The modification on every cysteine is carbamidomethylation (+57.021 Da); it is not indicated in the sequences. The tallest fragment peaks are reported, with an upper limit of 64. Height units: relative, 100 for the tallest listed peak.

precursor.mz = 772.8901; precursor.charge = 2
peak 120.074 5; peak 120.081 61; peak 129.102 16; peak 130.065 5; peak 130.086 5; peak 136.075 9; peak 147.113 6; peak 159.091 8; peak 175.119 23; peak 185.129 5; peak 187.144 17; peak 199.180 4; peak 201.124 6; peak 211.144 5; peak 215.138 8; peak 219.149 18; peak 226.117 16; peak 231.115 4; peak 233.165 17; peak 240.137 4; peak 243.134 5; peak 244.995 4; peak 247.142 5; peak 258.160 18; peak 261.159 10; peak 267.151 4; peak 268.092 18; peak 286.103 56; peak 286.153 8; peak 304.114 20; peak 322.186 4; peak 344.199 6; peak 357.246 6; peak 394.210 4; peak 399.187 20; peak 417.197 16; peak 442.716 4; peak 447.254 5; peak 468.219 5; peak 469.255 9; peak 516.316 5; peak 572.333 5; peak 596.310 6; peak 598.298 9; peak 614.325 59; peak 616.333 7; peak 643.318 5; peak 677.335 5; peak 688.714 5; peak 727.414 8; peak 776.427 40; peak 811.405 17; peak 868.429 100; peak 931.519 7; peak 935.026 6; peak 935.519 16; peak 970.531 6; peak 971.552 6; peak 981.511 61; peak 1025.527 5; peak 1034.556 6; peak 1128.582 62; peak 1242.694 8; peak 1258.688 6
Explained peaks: 175.119 y1, 322.186 y2, 469.255 y3, 598.298 y4, 811.405 y6, 868.429 y7, 981.511 y8, 1128.582 y9, 304.114 b3, 417.197 b4, 286.103 b3-H2O, 399.187 b4-H2O, 187.144 TL-CO internal, 215.138 TL internal, 233.165 LF-CO internal, 261.159 LF internal, 120.081 imm. F
Proposed peptide: N(deam)STLFLGNVEFFR
Certainty: confident
Other contenders: none
Modified residues: deamidation on N1; Formula: C72H105N17O21; Calculated mass: 1543.7671 Da; Precursor error: -0.9 ppm; Cleavages seen: 9 of 12; Protein: Protrudin (ZFYVE27, Q5T4F4); Organism: Homo sapiens; Residues the ladder does not order: N1-T3, N8-V9

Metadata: The sample comes from Homo sapiens. Method used for fragmentation: HCD.